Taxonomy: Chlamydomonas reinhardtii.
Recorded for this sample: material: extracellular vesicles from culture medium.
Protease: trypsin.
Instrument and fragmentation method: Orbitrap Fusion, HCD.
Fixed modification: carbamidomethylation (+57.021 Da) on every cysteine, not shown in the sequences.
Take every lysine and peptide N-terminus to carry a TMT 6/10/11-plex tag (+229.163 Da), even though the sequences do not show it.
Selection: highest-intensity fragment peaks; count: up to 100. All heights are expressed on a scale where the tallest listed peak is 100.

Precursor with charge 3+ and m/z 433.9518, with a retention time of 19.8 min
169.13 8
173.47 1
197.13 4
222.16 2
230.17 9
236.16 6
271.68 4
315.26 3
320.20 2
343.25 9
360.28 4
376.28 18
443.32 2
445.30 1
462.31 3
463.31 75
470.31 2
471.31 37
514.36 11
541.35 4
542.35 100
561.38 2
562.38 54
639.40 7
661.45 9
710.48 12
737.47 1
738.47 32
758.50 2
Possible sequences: {"IQAPVVSK": "high, 99%"}
Modifications: only the fixed ones
Mass error: +0.6 ppm
Order not fixed by the main ion series: none
Peak annotations:
- internal PV-CO, 169.13
- internal PV, 197.13
- whole tag, 230.17
- a1, 315.26
- b1, 343.25
- y1, 376.28
- a2, 443.32
- y2-H2O, 445.30
- y2, 463.31
- b2, 471.31
- a3, 514.36
- b3, 542.35
- y3, 562.38
- b4, 639.40
- y4, 661.45
- a5, 710.48
- b5, 738.47
- y5, 758.50